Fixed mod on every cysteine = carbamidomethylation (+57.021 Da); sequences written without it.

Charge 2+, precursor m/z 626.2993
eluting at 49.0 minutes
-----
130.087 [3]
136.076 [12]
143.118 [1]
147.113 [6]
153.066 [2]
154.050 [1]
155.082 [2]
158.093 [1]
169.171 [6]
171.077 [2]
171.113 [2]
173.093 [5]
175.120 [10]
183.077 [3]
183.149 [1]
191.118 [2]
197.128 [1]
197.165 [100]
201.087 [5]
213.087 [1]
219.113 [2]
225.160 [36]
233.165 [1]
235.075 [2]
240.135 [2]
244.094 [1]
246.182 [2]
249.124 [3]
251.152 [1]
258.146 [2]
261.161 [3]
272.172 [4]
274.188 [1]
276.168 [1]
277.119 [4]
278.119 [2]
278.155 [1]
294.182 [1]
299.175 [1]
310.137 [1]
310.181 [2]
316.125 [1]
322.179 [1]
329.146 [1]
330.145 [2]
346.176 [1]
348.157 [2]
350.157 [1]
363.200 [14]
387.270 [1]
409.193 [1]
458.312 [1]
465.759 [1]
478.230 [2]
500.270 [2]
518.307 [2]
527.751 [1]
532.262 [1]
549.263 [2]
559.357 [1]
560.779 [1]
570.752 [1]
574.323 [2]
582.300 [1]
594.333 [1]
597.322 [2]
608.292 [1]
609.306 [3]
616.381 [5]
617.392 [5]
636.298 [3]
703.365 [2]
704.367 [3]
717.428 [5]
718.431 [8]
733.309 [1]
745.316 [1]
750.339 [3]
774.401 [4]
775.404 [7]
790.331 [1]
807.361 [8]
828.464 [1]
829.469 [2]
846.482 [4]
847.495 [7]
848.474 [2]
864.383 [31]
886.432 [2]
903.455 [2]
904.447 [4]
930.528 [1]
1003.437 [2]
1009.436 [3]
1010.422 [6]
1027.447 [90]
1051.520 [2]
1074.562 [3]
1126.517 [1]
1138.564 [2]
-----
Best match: (+26)-VVYGGNSADSTR
Est. probability: 0.80
Peak labels:
136.076 imm(Y)
158.093 y1-NH3
175.120 y1
197.165 a2
225.160 b2
276.168 y2
310.137 y6-NH3 2+
316.125 int. GGNS
346.176 y3-NH3
363.200 y3
478.230 y4
549.263 y5
636.298 y6
733.309 y7-NH3
750.339 y7
790.331 y8-NH3
807.361 y8
864.383 y9
1009.436 y10-H2O
1010.422 y10-NH3
1027.447 y10
1126.517 y11

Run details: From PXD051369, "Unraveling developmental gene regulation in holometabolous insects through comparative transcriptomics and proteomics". Sample: Bombyx mori. Experimental condition: material: whole animal; time: pupa, day 3 post-pupation; stage: pupa. Protease for the digest: trypsin. The mass spectrometer used was Orbitrap Exploris 480, with HCD as the fragmentation method.